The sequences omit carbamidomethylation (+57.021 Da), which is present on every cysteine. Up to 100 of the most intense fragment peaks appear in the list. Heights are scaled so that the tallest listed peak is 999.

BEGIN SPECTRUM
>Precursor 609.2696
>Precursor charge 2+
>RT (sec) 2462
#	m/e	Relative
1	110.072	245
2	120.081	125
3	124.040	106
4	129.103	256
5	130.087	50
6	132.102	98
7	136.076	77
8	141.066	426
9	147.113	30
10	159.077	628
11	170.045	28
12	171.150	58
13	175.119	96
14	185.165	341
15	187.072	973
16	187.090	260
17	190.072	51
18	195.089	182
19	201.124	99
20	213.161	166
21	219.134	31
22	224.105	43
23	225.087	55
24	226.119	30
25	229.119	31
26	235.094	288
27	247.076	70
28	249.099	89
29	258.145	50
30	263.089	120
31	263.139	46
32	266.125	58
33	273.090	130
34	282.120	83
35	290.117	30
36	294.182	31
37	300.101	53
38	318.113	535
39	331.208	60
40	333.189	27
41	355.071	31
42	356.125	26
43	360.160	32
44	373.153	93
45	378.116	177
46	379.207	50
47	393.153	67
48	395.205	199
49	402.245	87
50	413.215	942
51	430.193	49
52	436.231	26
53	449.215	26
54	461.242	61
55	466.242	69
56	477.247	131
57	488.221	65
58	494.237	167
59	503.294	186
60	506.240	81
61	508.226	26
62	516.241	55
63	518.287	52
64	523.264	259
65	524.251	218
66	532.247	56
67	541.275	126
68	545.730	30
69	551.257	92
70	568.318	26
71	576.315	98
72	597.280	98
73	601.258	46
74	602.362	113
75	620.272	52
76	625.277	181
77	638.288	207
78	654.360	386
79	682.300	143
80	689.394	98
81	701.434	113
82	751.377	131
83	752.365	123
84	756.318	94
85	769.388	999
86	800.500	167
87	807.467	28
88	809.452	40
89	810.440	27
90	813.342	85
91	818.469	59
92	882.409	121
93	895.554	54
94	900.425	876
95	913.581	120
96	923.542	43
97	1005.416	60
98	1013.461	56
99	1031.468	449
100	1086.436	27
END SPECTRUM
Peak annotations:
mz,ion
769.39,y7
187.07,b2
413.22,y4
900.43,y8
159.08,a2
318.11,b3
1031.47,y9
654.36,y6
235.09,MM-CO internal
523.26,y5-H2O
110.07,imm. H
524.25,y5-NH3
395.21,y4-H2O
195.09,HG internal
378.12,MMD internal
494.24,DLQH internal
751.38,y7-H2O
541.28,y5
752.37,y7-NH3
882.41,y8-H2O
263.09,MM internal
201.12,y2-H2O
132.10,y1
282.12,HGS internal
247.08,MD internal
488.22,MDLQ internal
266.13,QH internal
1013.46,y9-H2O
516.24,y9^2
300.10,b3-H2O
258.15,y3-H2O
379.21,LQH internal
360.16,MDL internal
219.13,y2
229.12,DL internal
290.12,a3
1086.44,b10
436.23,LQHG internal
Candidate sequences:
* GEMMDLQHGSL, 99%
Modifications: none
Calculated monoisotopic mass: 1216.5216 Da
Precursor error: +2.5 ppm
Backbone bonds with an ion: 8 of 10
Precursor neutral mass: 1216.525 Da

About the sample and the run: Material from Homo sapiens was analysed. Fragmented by HCD.